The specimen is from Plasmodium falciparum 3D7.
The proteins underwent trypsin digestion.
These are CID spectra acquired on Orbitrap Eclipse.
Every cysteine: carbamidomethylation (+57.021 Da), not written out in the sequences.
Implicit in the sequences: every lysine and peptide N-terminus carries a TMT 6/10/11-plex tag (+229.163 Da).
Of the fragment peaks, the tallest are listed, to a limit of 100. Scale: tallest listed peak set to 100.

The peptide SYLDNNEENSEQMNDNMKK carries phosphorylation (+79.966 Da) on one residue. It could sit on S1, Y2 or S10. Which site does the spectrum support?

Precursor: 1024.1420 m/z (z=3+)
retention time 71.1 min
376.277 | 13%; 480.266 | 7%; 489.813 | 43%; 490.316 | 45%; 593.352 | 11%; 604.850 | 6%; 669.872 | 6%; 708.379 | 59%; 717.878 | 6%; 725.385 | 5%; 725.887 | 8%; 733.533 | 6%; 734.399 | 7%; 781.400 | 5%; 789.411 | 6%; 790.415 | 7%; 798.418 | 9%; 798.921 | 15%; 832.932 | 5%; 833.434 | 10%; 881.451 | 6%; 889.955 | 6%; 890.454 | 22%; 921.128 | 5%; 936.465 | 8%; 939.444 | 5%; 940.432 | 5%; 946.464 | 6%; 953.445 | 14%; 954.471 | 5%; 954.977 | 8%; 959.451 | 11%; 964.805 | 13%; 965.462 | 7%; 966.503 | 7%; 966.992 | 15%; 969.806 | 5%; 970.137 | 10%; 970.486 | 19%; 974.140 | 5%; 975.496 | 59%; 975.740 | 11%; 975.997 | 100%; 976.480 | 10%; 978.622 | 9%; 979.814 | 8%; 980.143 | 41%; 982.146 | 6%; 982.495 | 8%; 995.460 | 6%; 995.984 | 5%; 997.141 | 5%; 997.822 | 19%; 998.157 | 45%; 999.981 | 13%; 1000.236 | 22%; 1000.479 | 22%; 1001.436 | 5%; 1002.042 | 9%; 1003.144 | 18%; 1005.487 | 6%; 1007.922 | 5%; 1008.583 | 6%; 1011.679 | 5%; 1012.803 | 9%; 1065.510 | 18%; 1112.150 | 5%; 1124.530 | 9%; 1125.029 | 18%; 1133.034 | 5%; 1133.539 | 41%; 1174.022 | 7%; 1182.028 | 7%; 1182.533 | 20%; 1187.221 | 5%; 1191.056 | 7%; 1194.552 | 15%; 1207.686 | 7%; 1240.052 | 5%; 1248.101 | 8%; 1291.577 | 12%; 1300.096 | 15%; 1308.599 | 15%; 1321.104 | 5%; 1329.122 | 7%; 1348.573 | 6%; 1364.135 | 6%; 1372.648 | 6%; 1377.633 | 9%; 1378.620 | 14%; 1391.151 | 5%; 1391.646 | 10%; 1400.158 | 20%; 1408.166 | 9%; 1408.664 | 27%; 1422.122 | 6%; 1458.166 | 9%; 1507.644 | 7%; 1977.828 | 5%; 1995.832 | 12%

The signal assigned to b(4) at 708.379, b(7) at 1065.510 and b(9) at 1308.599 is compatible with S10 and not with Y2. On the basis of b(4) at 708.379, b(7) at 1065.510 and b(9) at 1308.599, the site that fits is S10, not S1. S10 is the modified position, so the peptide reads SYLDNNEENS[+79.9663]EQMNDNMKK.

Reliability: 0.99
Marked peaks: 376.277 = y(1), 733.533 = y(2), 978.622 = y(4), 489.813 = y(4)^2, 1207.686 = y(6), 669.872 = y(7)^2, 798.418 = y(9)^2, 1182.028 = y(15)^2, 480.266 = b(2), 593.352 = b(3), 708.379 = b(4), 936.465 = b(6), 1065.510 = b(7), 1194.552 = b(8), 1308.599 = b(9), 725.385 = y(8)-NH3^2, 789.411 = y(9)-H2O^2, 832.932 = y(10)-H3PO4^2, 889.955 = y(11)-H3PO4^2, 954.471 = y(12)-H3PO4^2, 1133.034 = y(15)-H3PO4^2, 1291.577 = b(9)-NH3, 490.316 = y(4)^2 13C, 725.887 = y(8)-NH3^2 13C, 798.921 = y(9)^2 13C, 954.977 = y(12)-H3PO4^2 13C